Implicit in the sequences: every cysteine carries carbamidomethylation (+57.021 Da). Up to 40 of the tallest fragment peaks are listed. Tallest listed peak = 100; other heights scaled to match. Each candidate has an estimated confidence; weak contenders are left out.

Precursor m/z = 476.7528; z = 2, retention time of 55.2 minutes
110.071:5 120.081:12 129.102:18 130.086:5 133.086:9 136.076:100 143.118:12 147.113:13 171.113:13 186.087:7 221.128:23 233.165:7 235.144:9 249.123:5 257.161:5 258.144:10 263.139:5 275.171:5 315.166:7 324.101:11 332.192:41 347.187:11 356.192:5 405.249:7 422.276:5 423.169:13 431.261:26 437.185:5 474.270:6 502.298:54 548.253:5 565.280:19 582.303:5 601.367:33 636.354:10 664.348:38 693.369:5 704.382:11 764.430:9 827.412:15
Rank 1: TFEVSLEK (high)
Chemical formula: C43H69N9O15
Bond coverage: 2 of 7
Source protein: Sds3-like (A0A0F7SH68)
Residues: 603-610
Organism: Phaffia rhodozyma
Neutral mass: 951.491 Da
Residues whose order the peaks leave open: T1-F2, E3-E7
Peak labels: a2 at 221.128 | y1-H2O at 129.102 | y1 at 147.113 | F immonium at 120.081 | y6 at 704.382 | y2-H2O at 258.144 | b2 at 249.123 | y1-NH3 at 130.086
Another precursor seems to contribute: KLYCVYVAVGQK (3+, m/z 476.60): y2 at 275.171 | y3 at 332.192 | b3 at 405.249 | y4 at 431.261 | y5 at 502.298 | b4 at 565.280 | y6 at 601.367 | b5 at 664.348 | y7 at 764.430 | b6 at 827.412

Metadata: The sample was prepared from Phaffia rhodozyma. The sample: strain: CBS 6938; material: cells; time: 12 h culture; extract: K-ε-GG ubiquitin remnant peptide enrichment. Proteins were digested with trypsin. The fragmentation method was HCD, and the measurements were made on Q Exactive HF-X.